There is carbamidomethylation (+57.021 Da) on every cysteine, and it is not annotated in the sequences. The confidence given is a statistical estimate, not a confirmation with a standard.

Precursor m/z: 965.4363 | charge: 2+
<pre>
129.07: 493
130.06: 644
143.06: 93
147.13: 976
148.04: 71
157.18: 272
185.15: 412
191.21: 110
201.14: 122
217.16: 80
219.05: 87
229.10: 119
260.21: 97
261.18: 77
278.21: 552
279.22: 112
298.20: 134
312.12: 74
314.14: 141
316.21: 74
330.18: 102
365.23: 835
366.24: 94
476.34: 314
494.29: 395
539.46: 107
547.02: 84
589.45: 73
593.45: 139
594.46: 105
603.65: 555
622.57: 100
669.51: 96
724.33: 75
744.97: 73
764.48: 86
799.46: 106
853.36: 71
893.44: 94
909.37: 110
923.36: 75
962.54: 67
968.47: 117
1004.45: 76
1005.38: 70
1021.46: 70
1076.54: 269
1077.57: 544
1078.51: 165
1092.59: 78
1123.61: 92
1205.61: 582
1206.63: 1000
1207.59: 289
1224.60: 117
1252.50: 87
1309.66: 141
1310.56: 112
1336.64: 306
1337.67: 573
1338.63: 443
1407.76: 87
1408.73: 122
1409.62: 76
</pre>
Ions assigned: y1 +K 147.13; y2 +M 278.21; y3 +S 365.23; y4 +E 494.29; y5 +V 593.45; y6 +M 724.33; y7 +E 853.36; y8 +D 968.47; b2 +LA 185.15; b3 +E 314.14; b9 1076.54; b10 +E 1205.61; b10++ 603.65; b11 +M 1336.64; y1-H2O 129.07; y2-H2O 260.21; y13-H2O++ 799.46; a2 157.18; y3 iso1 366.24
Peptide: LAEQAERYDEMVESMK with an M+1 precursor (possible) / LAEQ[+0.9840]AERYDEMVESMK (unlikely)
Either deamidation, or the instrument picked a heavier isotope.

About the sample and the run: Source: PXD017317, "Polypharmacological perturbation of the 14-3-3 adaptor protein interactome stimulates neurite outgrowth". Organism: Rattus norvegicus. Experimental condition: material: cortical neuron lysate; time: 7 days in vitro; extract: GST-14-3-3 epsilon pull-down. The proteins underwent trypsin digestion. The spectra were recorded on Orbitrap Fusion. Fragment m/z values are accurate only to about 0.5.